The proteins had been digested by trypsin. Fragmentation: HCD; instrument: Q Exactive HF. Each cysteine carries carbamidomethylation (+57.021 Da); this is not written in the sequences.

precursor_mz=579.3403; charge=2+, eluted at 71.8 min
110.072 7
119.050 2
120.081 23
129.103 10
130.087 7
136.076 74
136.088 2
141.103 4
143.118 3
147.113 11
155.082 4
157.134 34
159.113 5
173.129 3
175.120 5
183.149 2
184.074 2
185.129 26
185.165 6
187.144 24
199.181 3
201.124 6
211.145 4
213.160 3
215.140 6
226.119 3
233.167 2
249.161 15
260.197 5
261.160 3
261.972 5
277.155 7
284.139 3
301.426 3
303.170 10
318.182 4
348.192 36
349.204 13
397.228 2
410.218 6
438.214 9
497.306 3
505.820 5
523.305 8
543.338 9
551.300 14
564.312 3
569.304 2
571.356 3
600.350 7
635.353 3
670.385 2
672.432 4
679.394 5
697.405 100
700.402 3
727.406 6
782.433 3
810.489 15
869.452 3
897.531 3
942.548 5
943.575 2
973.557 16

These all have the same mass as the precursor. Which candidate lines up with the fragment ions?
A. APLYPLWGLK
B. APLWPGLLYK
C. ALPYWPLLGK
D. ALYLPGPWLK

Best fit: D

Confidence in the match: very strong
Peak assignments:
147.113,y1 +K
260.197,y2 +L
600.350,y5 +GPW
697.405,y6 +P
349.204,y6^2+
810.489,y7 +L
973.557,y8 +Y
185.129,b2 +AL
348.192,b3 +Y
129.103,y1-H2O
130.087,y1-NH3
157.134,a2
155.082,int. PG
183.149,int. LP-CO
211.145,int. LP
249.161,int. LY-CO
277.155,int. LY
284.139,int. PW
438.214,int. PGPW
551.300,int. PGPWL
136.076,Imm-Y